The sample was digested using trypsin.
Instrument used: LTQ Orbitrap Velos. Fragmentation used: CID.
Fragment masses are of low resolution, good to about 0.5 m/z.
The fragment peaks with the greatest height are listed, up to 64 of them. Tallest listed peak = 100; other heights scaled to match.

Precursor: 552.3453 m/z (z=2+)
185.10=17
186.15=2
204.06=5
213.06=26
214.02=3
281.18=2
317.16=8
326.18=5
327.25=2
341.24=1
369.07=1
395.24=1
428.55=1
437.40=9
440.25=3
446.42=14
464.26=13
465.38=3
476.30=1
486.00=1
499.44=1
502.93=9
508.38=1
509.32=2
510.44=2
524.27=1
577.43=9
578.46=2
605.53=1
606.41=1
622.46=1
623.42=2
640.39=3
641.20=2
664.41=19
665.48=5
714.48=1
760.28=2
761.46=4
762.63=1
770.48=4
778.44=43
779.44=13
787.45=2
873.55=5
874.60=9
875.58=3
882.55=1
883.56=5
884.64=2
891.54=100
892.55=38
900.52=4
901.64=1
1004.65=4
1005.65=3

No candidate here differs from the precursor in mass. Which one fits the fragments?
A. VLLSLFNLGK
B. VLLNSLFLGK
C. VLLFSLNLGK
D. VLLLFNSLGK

VLLNSLFLGK, choice B. Match counts for b and y ions: 12 for A, 16 for B, 11 for C and 12 for D.

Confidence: 99%
Fragment matches: 185.10 -> a2, 204.06 -> y2, 213.06 -> b2, 317.16 -> y3, 326.18 -> b3, 437.40 -> y8-H2O 2+, 440.25 -> b4, 446.42 -> y8 2+, 464.26 -> y4, 465.38 -> y4 M+1, 502.93 -> y9 2+, 577.43 -> y5, 578.46 -> y5 M+1, 640.39 -> b6, 641.20 -> b6 M+1, 664.41 -> y6, 665.48 -> y6 M+1, 761.46 -> y7-NH3, 762.63 -> y7-NH3 M+1, 770.48 -> b7-NH3, 778.44 -> y7, 779.44 -> y7 M+1, 787.45 -> b7, 873.55 -> y8-H2O, 883.56 -> b8-NH3, 884.64 -> b8-NH3 M+1, 891.54 -> y8, 892.55 -> y8 M+1, 900.52 -> b8, 901.64 -> b8 M+1, 1004.65 -> y9, 1005.65 -> y9 M+1